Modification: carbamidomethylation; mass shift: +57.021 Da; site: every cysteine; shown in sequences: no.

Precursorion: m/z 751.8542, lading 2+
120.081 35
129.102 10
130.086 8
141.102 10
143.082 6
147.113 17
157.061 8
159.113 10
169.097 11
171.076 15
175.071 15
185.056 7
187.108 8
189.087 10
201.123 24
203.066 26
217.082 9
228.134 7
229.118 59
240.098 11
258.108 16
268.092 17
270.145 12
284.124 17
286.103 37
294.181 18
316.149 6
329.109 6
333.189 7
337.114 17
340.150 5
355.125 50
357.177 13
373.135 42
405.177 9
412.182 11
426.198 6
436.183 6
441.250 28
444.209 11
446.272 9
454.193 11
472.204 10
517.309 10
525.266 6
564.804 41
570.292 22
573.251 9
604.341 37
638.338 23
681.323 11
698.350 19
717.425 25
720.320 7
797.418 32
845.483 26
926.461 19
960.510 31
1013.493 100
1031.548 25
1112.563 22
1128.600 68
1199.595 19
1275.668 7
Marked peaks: imm. F at 120.081 | y(1)-H2O at 129.102 | y(1)-NH3 at 130.086 | y(1) at 147.113 | a(2) at 175.071 | b(2)-H2O at 185.056 | b(2) at 203.066 | b(3)-H2O at 286.103 | y(2) at 294.181 | internal VSE at 316.149 | internal EVQ at 357.177 | b(4)-H2O at 373.135 | internal QEF at 405.177 | y(3) at 441.250 | internal SEVQ at 444.209 | b(5)-H2O at 472.204 | y(4) at 570.292 | y(5)-NH3 at 681.323 | y(5) at 698.350 | y(6) at 797.418 | y(7) at 926.461 | y(8) at 1013.493 | y(9) at 1112.563 | y(10) at 1199.595
Call: DSTSVSEVQEFFK
Probability correct: 0.99
Mods: none
Molecular formula: C66H99N15O25
Taxon: Dicentrarchus labrax
Precursor neutral mass: 1501.694 Da
Stretches of unproven order: D1-S2

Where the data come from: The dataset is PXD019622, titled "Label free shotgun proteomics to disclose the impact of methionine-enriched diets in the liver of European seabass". Sample from Dicentrarchus labrax. Conditions of this sample: material: liver; time: 85 days of feeding. The proteins were cleaved with trypsin. Spectra were acquired on Q Exactive.